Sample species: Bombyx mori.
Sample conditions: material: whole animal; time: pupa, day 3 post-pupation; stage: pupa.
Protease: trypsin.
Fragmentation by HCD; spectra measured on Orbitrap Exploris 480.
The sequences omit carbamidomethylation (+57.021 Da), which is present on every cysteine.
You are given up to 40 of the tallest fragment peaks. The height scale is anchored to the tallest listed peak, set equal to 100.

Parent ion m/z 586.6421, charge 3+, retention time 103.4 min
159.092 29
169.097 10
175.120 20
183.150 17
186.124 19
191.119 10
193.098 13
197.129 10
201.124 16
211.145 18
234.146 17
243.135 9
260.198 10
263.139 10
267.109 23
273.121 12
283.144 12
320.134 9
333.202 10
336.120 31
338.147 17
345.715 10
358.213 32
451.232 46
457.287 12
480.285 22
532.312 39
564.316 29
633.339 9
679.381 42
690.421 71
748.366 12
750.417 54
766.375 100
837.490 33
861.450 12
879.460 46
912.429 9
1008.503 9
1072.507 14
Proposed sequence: HEALLSDLEAFGNTIK
Confidence in the match: 99%
Elemental formula: C78H124N20O26
Monoisotopic mass: 1756.8996 Da
Bonds covered: 10 of 15
Observed mass: 1756.904 Da
Order not shown by the fragments: H1-E2, S6-D7, G12-T14, I15-K16
Fragment ions: int LS at 201.124; int LE at 243.135; y2 at 260.198; b2 at 267.109; int GNT at 273.121; b3-H2O at 320.134; b3 at 338.147; b4 at 451.232; y5 at 532.312; b5 at 564.316; b6-H2O at 633.339; y6 at 679.381; b7-H2O at 748.366; y7 at 750.417; b7 at 766.375; b8-H2O at 861.450; b8 at 879.460; b9 at 1008.503
Likely interfering peptide: DGYFPIFVSK (2+), giving y2 at 234.146; b3 at 336.120; y4 at 480.285; y6 at 690.421; y7 at 837.490